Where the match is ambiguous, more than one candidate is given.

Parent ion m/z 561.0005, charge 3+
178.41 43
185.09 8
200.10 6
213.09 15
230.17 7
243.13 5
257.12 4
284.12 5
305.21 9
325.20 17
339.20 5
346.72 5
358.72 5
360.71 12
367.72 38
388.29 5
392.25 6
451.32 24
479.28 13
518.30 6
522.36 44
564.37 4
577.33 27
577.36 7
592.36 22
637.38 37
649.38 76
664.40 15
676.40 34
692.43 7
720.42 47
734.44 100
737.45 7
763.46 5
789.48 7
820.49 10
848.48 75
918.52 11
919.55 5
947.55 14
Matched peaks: {"451.32": "y1", "522.36": "y2", "637.38": "y3", "734.44": "y4", "367.72": "y4++", "392.25": "b1", "479.28": "b2", "592.36": "b3", "649.38": "b4", "720.42": "b5", "848.48": "b6", "947.55": "b7", "358.72": "y4-H2O++", "564.37": "a3", "692.43": "a5", "820.49": "a6", "919.55": "a7", "185.09": "int(PD-CO)", "200.10": "int(AQ)", "213.09": "int(PD)", "257.12": "int(GAQ)", "284.12": "int(PDA)", "305.21": "tag ion"}
Likeliest peptide: [TMTpro]-SSLGAQVPDAK[TMTpro] - fairly high
Modified residues: a TMTpro tag on the N-terminus and a TMTpro tag on K11 | Elemental formula: C61[13C]14H127N15[15N]4O23 | Matched intensity: 72% | Protein: Dolichyl-diphosphooligosaccharide--protein glycosyltransferase subunit 2 (RPN2, P04844) | Position in protein: 59-69 | Protein's organism: Homo sapiens | Observed mass: 1679.980 Da | Peptide ends: one end was not made by the enzyme | Order not shown by the fragments: none

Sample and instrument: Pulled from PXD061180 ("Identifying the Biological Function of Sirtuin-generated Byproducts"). The sample was prepared from Homo sapiens. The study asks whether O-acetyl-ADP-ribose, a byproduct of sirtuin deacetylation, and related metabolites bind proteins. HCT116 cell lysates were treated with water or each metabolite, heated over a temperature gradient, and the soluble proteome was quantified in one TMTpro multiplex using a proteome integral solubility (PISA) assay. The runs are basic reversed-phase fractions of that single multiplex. The protease used was trypsin. These are HCD spectra acquired on Orbitrap Fusion Lumos.